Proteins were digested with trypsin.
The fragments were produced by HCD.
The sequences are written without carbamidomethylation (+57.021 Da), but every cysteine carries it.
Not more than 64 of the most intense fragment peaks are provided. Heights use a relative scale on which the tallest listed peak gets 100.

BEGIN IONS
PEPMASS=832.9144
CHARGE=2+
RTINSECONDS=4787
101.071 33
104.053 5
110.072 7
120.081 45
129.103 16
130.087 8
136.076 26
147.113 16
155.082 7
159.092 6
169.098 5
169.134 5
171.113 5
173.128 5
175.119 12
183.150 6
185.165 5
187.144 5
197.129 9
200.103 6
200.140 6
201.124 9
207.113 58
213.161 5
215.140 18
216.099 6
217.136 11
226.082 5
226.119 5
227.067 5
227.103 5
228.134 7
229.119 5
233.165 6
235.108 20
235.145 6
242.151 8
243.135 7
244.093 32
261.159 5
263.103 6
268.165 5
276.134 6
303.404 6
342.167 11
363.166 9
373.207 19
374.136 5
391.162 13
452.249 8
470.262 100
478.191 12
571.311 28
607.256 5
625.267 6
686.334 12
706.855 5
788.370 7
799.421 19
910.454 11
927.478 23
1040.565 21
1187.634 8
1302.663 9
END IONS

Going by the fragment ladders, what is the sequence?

The precursor has m/z 832.9144 and charge 2+, which gives a neutral mass of 1663.814 Da.

Beginning at water plus a proton (19.018), read the y ions from the C-terminus:
y1 147.113: +128.095 = K
y3 373.207: +226.094 = maybe E + P; order not shown
y4 470.262: +97.055 = P
y5 571.311: +101.049 = T
y6 686.334: +115.023 = D
y7 799.421: +113.087 = L/I
y8 927.478: +128.057 = Q
y9 1040.565: +113.087 = L/I
y10 1187.634: +147.069 = F
y11 1302.663: +115.029 = D
Delta mass, final y ion to intact peptide (MH+): 362.16 = residues not identified by this step

Starting from a proton (1.007), the b series reads from the N-terminus:
b2 235.108: +234.101 = maybe A + Y, or F + S, or H + P; order not shown
b3 363.166: +128.058 = Q
b4 478.191: +115.025 = D
b5 625.267: +147.076 = F

Sequence with mass gaps: [234.101 Da]QDFLQLDTP[226.094 Da]K. Leu and Ile weigh the same, so both are written L.

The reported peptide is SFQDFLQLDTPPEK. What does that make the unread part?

SF weighs 234.100, for the gap of 234.101.
PE weighs 226.095, for the gap of 226.094.
Calculated mass 1663.809 Da; observed 1663.814 Da.

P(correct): 99%
What each peak is:
mz,ion
101.071,immonium Q
120.081,immonium F
129.103,y1-18
130.087,y1-17
147.113,y1
201.124,internal LD-28
207.113,a2
216.099,internal QD-28
227.103,internal PE
229.119,internal LD
233.165,internal FL-28
235.108,b2
242.151,internal LQ
244.093,internal QD
261.159,internal FL
263.103,internal DF
276.134,internal FQ
363.166,b3
373.207,y3
391.162,internal FQD
452.249,y4-18
470.262,y4
478.191,b4
571.311,y5
607.256,b5-18
625.267,b5
686.334,y6
706.855,y12-18(2+)
799.421,y7
910.454,y8-17
927.478,y8
1040.565,y9
1187.634,y10
1302.663,y11